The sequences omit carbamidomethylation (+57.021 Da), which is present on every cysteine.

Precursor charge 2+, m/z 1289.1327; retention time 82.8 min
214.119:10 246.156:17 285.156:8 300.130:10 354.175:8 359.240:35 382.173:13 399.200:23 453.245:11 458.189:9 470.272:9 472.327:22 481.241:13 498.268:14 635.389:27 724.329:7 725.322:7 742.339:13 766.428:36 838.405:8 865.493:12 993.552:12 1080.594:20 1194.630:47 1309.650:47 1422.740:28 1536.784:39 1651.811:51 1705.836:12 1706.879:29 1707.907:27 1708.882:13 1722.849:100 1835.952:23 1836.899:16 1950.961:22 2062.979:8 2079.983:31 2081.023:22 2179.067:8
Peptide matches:
#1 VGQNVEDIADNLDNSQVMYILAR: 99%
Chemical formula: C109H177N31O39S | Theoretical neutral mass: 2576.2541 Da | Precursor error: -1.2 ppm | Matched intensity: 85% | Bonds covered: 19 of 22 | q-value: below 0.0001 | Residues whose order the peaks leave open: V1-Q3, A22-R23
Fragment annotation: 1722.849 (y15), 1651.811 (y14), 1309.650 (y11), 1194.630 (y10), 1536.784 (y13), 766.428 (y6), 359.240 (y3), 2079.983 (y18), 1422.740 (y12), 635.389 (y5), 399.200 (b4), 1835.952 (y16), 1950.961 (y17), 472.327 (y4), 1080.594 (y9), 246.156 (y2), 498.268 (b5), 742.339 (b7), 382.173 (b4-NH3), 481.241 (b5-NH3), 993.552 (y8), 865.493 (y7), 1705.836 (y15-NH3), 214.119 (internal-NV), 300.130 (internal-GQN), 458.189 (internal-NVED), 470.272 (a5), 838.405 (b8-NH3), 2062.979 (y18-NH3), 2179.067 (y19), 285.156 (b3), 724.329 (b7-H2O)

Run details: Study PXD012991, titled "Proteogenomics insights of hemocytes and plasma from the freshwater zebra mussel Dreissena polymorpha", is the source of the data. Sample species: Dreissena polymorpha. Proteins were subjected to digestion with trypsin. Instrument used: Q Exactive.